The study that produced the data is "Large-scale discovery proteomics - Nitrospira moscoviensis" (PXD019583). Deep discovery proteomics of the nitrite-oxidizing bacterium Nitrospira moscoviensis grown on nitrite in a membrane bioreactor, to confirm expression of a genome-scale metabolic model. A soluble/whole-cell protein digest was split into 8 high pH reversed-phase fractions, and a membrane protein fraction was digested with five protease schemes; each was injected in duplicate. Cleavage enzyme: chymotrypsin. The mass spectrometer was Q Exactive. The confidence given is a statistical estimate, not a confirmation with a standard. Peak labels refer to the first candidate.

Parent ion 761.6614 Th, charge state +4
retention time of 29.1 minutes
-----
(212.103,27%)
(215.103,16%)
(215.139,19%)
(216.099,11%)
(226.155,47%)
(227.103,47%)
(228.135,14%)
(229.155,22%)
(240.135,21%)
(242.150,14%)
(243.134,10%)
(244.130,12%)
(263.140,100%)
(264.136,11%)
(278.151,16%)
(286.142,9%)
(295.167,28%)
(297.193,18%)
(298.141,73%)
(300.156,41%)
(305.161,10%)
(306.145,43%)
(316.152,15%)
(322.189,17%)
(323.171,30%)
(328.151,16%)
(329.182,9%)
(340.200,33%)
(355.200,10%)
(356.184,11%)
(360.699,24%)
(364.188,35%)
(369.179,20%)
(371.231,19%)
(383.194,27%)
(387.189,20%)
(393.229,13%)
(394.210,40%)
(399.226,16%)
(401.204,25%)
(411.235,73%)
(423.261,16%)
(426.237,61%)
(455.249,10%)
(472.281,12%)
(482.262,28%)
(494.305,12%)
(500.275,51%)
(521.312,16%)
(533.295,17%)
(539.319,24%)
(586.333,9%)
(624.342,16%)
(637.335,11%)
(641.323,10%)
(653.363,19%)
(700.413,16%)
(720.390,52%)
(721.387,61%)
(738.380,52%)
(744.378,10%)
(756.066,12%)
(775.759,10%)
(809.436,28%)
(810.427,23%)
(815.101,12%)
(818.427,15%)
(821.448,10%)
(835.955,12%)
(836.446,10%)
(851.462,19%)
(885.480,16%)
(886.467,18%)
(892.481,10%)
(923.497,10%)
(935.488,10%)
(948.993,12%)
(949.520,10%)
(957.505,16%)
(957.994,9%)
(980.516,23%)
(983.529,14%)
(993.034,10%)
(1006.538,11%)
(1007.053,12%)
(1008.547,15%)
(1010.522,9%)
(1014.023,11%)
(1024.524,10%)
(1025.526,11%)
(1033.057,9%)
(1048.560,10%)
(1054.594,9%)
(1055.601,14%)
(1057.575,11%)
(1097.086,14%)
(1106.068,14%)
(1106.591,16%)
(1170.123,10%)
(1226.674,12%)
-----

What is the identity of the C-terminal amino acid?
Tyrosine, Y.

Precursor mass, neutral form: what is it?
Applying (m/z − 1.00728) × 4 yields 3042.616 Da.

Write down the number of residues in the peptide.
The peptide has 26 residues.

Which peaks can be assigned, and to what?
295.167 [y2], 423.261 [y3], 494.305 [y4], 720.390 [y6], 360.699 [y6++], 935.488 [y8], 1048.560 [y9], 1097.086 [y18++], 212.103 [b2], 340.200 [b3], 411.235 [b4], 637.335 [b6], 738.380 [b7], 851.462 [b8], 426.237 [b8++], 980.516 [b9], 700.413 [y12-H2O++], 322.189 [b3-H2O], 323.171 [b3-NH3], 393.229 [b4-H2O], 394.210 [b4-NH3], 297.193 [internal-PKA], 298.141 [internal-APE], 328.151 [internal-PET], 329.182 [internal-ITN], 539.319 [internal-PEAKI], 624.342 [internal-PKAPET]

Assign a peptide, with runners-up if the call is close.
NPKAPETIEVDFERKIQITNPEAKIY
Probability: 99%

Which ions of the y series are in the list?
y2, y3, y4, y6, y8, y9 and y18.

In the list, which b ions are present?
b2, b3, b4, b6, b7, b8 and b9.

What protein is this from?
Plastocyanin-like domain-containing protein (NITMOv2_3660, A0A0K2GHG0), residues 1243 to 1268.